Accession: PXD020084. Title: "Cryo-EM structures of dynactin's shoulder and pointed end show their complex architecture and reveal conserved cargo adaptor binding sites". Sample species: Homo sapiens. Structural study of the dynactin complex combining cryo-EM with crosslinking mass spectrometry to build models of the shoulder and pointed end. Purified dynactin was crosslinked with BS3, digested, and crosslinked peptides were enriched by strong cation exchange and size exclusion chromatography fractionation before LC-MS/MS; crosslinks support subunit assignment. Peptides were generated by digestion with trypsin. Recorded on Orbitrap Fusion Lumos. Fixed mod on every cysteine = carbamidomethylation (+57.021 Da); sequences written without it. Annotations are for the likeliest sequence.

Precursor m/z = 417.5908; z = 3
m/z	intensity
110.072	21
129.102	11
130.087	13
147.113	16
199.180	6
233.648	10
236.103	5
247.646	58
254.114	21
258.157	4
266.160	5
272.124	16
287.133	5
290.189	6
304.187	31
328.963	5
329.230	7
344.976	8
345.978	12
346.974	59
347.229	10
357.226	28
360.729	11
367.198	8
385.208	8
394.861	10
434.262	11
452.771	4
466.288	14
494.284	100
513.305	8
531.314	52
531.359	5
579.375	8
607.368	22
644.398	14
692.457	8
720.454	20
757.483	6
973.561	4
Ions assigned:
mz,ion
110.072,imm(H)
129.102,y1-H2O
130.087,y1-NH3
147.113,y1
247.646,b4²⁺
254.114,int(PSS-H2O)
266.160,y5²⁺
272.124,int(PSS)
304.187,b5²⁺
329.230,a3
347.229,y3
357.226,b3
360.729,b6²⁺
385.208,int(LPSS)
434.262,y4
452.771,b8²⁺
466.288,a4
494.284,b4
513.305,y5-H2O
531.314,y5
579.375,a5
607.368,b5
644.398,y6
692.457,a6
720.454,b6
757.483,y7
973.561,b9-H2O
Assignment: RSIHILPSSIK (confident, 99%)
Elemental formula: C56H99N17O15
Matched intensity: 79%
Bonds covered: 7 of 10
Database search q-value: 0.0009
Source protein: Leucine-rich repeat protein SHOC-2 (SHOC2, Q9UQ13)
Protein positions: 110-120
Organism: Homo sapiens
Precursor neutral mass: 1249.751 Da
Stretches of unproven order: R1-I3, S9-I10